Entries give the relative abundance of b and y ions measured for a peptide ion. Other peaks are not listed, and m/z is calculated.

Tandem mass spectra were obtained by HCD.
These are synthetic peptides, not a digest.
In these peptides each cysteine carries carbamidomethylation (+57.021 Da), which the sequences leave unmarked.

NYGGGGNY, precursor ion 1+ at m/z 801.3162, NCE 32
278.114	0.34 (b2)
296.124	0.56 (y2)
335.135	0.88 (b3)
392.156	0.35 (b4)
449.178	1.00 (b5)
467.188	0.51 (y5)
506.199	0.34 (b6)

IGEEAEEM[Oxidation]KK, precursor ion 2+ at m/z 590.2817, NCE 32
147.113	0.26 (y1)
171.113	0.62 (b2)
275.208	0.07 (y2)
300.155	0.21 (b3)
422.243	0.05 (y3)
429.198	0.07 (b4)
440.708	0.14 (y7++)
505.229	0.21 (y8++)
533.740	1.00 (y9++)
551.286	0.17 (y4)
680.328	0.31 (y5)
751.365	0.50 (y6)
880.408	0.38 (y7)
1009.451	0.24 (y8)
1066.472	0.69 (y9)

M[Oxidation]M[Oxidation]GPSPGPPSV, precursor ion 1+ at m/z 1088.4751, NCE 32
295.078	0.07 (b2)
302.171	0.04 (y3)
352.100	0.03 (b3)
399.224	0.67 (y4)
456.245	0.06 (y5)
536.184	0.08 (b5)
553.298	1.00 (y6)
633.237	0.01 (b6)
640.330	0.03 (y7)
690.259	0.07 (b7)
737.383	0.09 (y8)
787.311	0.02 (b8)
794.404	0.15 (y9)

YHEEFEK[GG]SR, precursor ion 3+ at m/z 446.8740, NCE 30
175.119	0.27 (y1)
262.151	1.00 (y2)
301.130	0.95 (b2)
390.704	0.06 (y5++)
430.172	0.36 (b3)
504.289	0.83 (y3)
559.215	0.77 (b4)
588.276	0.18 (y8++)
633.331	0.42 (y4)
706.283	0.46 (b5)
780.400	0.08 (y5)
835.326	0.15 (b6)
909.442	0.04 (y6)

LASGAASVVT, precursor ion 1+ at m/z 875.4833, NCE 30
185.128	0.10 (b2)
219.134	0.26 (y2)
272.160	0.14 (b3)
329.182	0.30 (b4)
400.219	1.00 (b5)
405.234	0.08 (y4)
471.256	0.98 (b6)
558.288	0.70 (b7)
657.357	0.70 (b8)
756.425	0.28 (b9)

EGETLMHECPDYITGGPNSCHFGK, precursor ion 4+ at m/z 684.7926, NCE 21
187.071	0.04 (b2)
204.134	0.04 (y2)
316.114	0.03 (b3)
351.203	0.03 (y3)
387.842	0.03 (y11+++)
425.536	0.05 (y12+++)
473.714	0.06 (y8++)
479.891	0.03 (y13+++)
502.224	0.07 (y9++)
530.735	0.35 (y10++)
550.584	0.49 (y15+++)
581.259	1.00 (y11++)
603.928	0.04 (y16+++)
637.801	0.46 (y12++)
648.292	0.02 (y5)
650.253	0.03 (b11++)
692.628	0.18 (y18+++)
719.333	0.30 (y13++)
731.784	0.03 (b12++)
735.324	0.02 (y6)
736.308	0.75 (y19+++)
774.003	0.31 (y20+++)
776.846	0.09 (y14++)
807.686	0.26 (y21+++)
825.372	0.49 (y15++)
849.367	0.02 (y7)
850.700	0.08 (y22+++)
869.707	0.06 (y23+++)
905.388	0.02 (y16++)
946.420	0.03 (y8)
969.909	0.04 (y17++)
1003.441	0.02 (y9)
1060.463	0.03 (y10)
1161.511	0.04 (y11)

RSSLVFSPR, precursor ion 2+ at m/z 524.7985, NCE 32
175.119	0.61 (y1)
244.140	0.07 (b2)
272.172	0.29 (y2)
303.174	0.03 (y5++)
331.172	0.07 (b3)
345.700	0.03 (b6++)
359.204	0.13 (y3)
389.216	0.03 (b7++)
444.257	0.13 (b4)
506.272	0.30 (y4)
543.325	0.63 (b5)
605.341	0.24 (y5)
690.393	0.56 (b6)
718.425	0.14 (y6)
777.425	1.00 (b7)
805.457	0.36 (y7)
874.478	0.14 (b8)
892.489	0.94 (y8)

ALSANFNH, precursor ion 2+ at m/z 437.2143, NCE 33
156.077	1.00 (y1)
185.128	0.64 (b2)
270.120	0.83 (y2)
272.160	0.10 (b3)
417.188	0.36 (y3)
531.231	0.43 (y4)
602.268	0.30 (y5)
689.300	0.94 (y6)
802.384	0.02 (y7)

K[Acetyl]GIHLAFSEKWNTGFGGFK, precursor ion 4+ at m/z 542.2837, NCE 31
147.113	0.25 (y1)
228.134	0.08 (b2)
239.642	0.08 (b4++)
294.181	0.05 (y2)
296.184	0.35 (b5++)
331.703	0.29 (b6++)
341.218	0.08 (b3)
408.224	0.30 (y4)
447.243	0.08 (b11+++)
478.277	1.00 (b4)
555.293	0.20 (y5)
571.293	0.19 (y10++)
591.361	0.20 (b5)
612.314	0.39 (y6)
635.814	0.06 (y11++)
662.398	0.37 (b6)
666.007	0.10 (y18+++)
679.330	0.53 (y12++)
713.362	0.29 (y7)
752.865	0.69 (y13++)
788.383	0.48 (y14++)
809.467	0.07 (b7)
827.405	0.40 (y8)
844.925	0.07 (y15++)
1013.484	0.38 (y9)
1025.542	0.06 (b9)
1141.579	0.07 (y10)

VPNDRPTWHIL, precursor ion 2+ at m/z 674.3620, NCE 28
197.128	0.02 (b2)
245.186	0.07 (y2)
382.245	0.09 (y3)
426.198	0.03 (b4)
461.767	0.02 (y7++)
483.743	0.01 (b8++)
552.273	1.00 (b9++)
576.301	0.02 (y9++)
582.299	0.03 (b5)
608.815	0.52 (b10++)
624.828	0.33 (y10++)
766.425	0.01 (y6)
780.400	0.02 (b7)
922.526	0.04 (y7)
966.479	0.16 (b8)
1103.538	0.13 (b9)
1151.596	0.04 (y9)
1248.648	0.01 (y10)

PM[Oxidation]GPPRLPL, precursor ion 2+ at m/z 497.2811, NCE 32
132.102	0.04 (y1)
229.155	0.15 (y2)
245.095	0.28 (b2)
302.117	0.07 (b3)
326.665	0.06 (b6++)
346.726	0.09 (y6++)
375.237	0.01 (y7++)
383.207	0.06 (b7++)
431.734	0.03 (b8++)
448.755	0.03 (y8++)
498.340	0.02 (y4)
595.393	0.11 (y5)
652.324	0.02 (b6)
692.445	0.23 (y6)
749.467	1.00 (y7)
765.408	0.04 (b7)
896.502	0.20 (y8)

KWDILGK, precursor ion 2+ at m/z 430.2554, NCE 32
147.113	0.32 (y1)
204.134	0.89 (y2)
315.182	0.05 (b2)
317.218	0.57 (y3)
430.208	0.06 (b3)
430.302	0.21 (y4)
543.293	0.18 (b4)
545.329	0.54 (y5)
656.377	0.06 (b5)
713.398	0.05 (b6)
731.409	1.00 (y6)

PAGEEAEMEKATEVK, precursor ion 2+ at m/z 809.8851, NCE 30
147.113	0.28 (y1)
169.097	0.39 (b2)
226.119	0.32 (b3)
246.181	0.58 (y2)
355.161	0.62 (b4)
375.224	0.07 (y3)
476.271	0.18 (y4)
484.204	0.38 (b5)
547.309	0.28 (y5)
555.241	0.29 (b6)
632.808	0.06 (y11++)
675.404	0.29 (y6)
684.284	0.30 (b7)
687.298	0.17 (b13++)
725.840	1.00 (y13++)
736.832	0.20 (b14++)
761.359	0.71 (y14++)
804.446	0.31 (y7)
815.324	0.13 (b8)
935.487	0.49 (y8)
944.367	0.30 (b9)
1064.529	0.54 (y9)
1072.462	0.14 (b10)
1135.566	0.65 (y10)
1143.499	0.07 (b11)
1264.609	0.40 (y11)
1373.589	0.22 (b13)
1393.651	0.07 (y12)
1450.673	0.39 (y13)
1472.657	0.09 (b14)
1521.710	0.14 (y14)

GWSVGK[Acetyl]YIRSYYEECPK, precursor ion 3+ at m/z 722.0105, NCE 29
147.113	0.05 (y1)
244.108	0.38 (b2)
244.166	0.24 (y2)
331.140	0.10 (b3)
404.196	0.08 (y3)
533.239	0.05 (y4)
616.274	0.07 (y9++)
662.281	0.04 (y5)
672.816	0.07 (y10++)
754.348	0.12 (y11++)
825.345	0.06 (y6)
839.401	0.09 (y12++)
867.911	0.78 (y13++)
917.446	0.36 (y14++)
960.962	1.00 (y15++)
1677.794	0.04 (y12)